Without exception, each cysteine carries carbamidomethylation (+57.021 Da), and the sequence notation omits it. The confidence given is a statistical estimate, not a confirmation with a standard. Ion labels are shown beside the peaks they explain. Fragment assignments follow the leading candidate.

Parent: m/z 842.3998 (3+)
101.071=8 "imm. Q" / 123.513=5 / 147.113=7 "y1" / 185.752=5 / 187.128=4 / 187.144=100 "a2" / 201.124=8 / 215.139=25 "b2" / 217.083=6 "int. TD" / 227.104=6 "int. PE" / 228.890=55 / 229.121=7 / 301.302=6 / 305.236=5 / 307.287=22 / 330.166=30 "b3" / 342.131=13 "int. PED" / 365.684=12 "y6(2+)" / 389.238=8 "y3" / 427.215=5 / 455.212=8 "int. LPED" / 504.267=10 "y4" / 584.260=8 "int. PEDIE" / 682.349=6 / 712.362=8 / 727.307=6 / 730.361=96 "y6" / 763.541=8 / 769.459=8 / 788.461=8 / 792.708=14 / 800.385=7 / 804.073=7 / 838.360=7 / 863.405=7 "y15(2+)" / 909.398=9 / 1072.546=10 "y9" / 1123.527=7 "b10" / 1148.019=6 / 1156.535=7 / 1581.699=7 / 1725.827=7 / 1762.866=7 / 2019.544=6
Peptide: TLDLEEVHDANTDTQLPEDIEK
Estimated confidence: 0.90
Monoisotopic mass: 2524.1817 Da
Share of listed intensity explained: 59%
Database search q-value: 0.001
From protein: Putative vitellogenin (A0A6B0VBT1)
Protein positions: 259-280
Residues whose order the peaks leave open: T1-L2, L4-V7, H8-A10, N11-D13, T14-L16, P17-E18, I20-E21

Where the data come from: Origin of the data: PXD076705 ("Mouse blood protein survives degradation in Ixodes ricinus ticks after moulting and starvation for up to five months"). The sample was sourced from Ixodes ricinus. Sample conditions: material: whole tick protein extract (pooled ticks). The proteins were cleaved with trypsin. Fragmentation by HCD; spectra measured on Q Exactive HF.